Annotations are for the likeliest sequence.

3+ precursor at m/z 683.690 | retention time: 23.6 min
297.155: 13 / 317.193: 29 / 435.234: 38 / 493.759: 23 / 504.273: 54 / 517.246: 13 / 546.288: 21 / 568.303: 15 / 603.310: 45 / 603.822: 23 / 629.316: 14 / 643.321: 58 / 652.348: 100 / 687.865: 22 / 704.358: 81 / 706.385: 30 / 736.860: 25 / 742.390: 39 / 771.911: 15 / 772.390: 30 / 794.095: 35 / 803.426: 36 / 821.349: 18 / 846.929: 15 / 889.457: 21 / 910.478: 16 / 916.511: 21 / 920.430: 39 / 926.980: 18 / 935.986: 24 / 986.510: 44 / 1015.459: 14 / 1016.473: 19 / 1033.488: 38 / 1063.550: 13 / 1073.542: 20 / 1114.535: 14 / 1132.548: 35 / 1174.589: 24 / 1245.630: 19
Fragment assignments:
643.321	y5
742.390	y6
889.457	y7
986.510	y8
493.759	y8 2+
1073.542	y9
1174.589	y10
846.929	y15 2+
1063.550	b10
Proposed peptide: VEKPGHQVTSPFVGTFYR [high, 90%]
Modified residues: none
Molecular formula: C95H141N25O26
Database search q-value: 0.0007
Measured neutral mass: 2048.048 Da

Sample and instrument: The sample was prepared from Myxococcus xanthus. Sample details: material: cells; treatment: biotin 100 µM and cephalexin 35 µg/ml; time: 4 h; medium: 1% CTT liquid medium; extract: streptavidin enrichment of biotinylated proteins, on-bead tryptic digest. Digestion: trypsin. Acquisition: HCD on Orbitrap Exploris 480.